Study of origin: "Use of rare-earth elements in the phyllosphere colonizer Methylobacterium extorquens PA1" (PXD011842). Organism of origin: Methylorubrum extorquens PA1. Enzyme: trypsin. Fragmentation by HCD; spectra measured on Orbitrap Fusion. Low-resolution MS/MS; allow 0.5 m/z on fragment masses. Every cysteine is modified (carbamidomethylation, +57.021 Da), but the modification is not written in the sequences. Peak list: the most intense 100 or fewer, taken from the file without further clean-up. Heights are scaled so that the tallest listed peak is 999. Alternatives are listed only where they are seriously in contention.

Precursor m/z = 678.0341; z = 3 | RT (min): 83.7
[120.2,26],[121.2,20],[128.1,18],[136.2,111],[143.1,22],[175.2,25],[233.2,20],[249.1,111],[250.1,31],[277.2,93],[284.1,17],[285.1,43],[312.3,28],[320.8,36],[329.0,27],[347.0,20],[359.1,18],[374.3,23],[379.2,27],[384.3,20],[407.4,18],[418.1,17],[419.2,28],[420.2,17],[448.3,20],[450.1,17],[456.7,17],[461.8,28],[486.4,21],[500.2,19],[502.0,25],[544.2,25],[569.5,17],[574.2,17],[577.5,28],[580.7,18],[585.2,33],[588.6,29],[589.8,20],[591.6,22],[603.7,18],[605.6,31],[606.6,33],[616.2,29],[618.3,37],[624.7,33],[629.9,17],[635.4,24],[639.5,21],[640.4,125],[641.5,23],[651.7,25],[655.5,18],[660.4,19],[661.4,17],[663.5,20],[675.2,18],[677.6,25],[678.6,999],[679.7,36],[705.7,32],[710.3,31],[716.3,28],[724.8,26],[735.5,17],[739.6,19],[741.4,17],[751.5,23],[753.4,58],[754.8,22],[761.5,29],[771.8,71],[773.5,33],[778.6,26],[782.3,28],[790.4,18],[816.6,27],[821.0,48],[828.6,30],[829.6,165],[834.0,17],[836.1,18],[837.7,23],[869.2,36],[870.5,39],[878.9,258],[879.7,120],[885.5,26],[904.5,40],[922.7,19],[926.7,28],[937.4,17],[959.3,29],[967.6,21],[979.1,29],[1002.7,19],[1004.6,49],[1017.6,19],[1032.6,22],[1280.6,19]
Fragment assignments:
y16++: 878.9
y6: 640.4
a2: 249.1
imm Y: 136.2
b2: 277.2
y14++: 771.8
y7: 753.4
y6++: 320.8
imm F: 120.2
y1: 175.2
y10++: 544.2
y6 isotope: 641.5
y4: 486.4
b9: 1017.6
y7-H2O: 735.5
Proposed peptide: YLVN[+0.9840]GLREAFDLPGTPIR
Reliability: tentative, 55%
Next best: something else, tentative, 45%